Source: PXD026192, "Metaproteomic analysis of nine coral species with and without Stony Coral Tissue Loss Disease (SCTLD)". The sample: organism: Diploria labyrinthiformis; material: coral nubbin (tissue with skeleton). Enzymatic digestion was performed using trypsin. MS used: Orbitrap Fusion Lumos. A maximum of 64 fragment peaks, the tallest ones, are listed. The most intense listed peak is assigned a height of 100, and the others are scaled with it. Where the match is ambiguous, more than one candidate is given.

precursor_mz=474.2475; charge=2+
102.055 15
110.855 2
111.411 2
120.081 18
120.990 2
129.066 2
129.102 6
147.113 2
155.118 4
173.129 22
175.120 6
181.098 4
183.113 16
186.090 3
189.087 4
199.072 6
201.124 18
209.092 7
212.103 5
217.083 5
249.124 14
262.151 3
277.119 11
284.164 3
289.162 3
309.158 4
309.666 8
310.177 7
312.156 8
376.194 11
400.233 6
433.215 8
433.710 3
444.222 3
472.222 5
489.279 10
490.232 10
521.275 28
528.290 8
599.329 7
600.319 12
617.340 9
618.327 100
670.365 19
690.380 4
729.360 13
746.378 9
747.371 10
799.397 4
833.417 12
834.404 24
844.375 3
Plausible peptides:
#1 LSEQLSGGR as its M+1 isotope | 40%
#2 LSEQ(deam)LSGGR | 30%
#3 LSEELSGGR | 15%
Neutral mass: 946.480 Da (M+1 peak)
Annotated peaks for the leading candidate:
175.120 y(1)
289.162 y(3)
376.194 y(4)
489.279 y(5)
617.340 y(6)
746.378 y(7)
833.417 y(8)
201.124 b(2)
599.329 y(6)-H2O
600.319 y(6)-NH3
729.360 y(7)-NH3
183.113 b(2)-H2O
312.156 b(3)-H2O
173.129 a(2)
102.055 E immonium
Apparently also in the isolation window: LSEPPNYK, charge 2, m/z 474.25; its peaks: y(1) 147.113, y(2) 310.177, y(4) 521.275, y(5) 618.327, y(6) 747.371, y(7) 834.404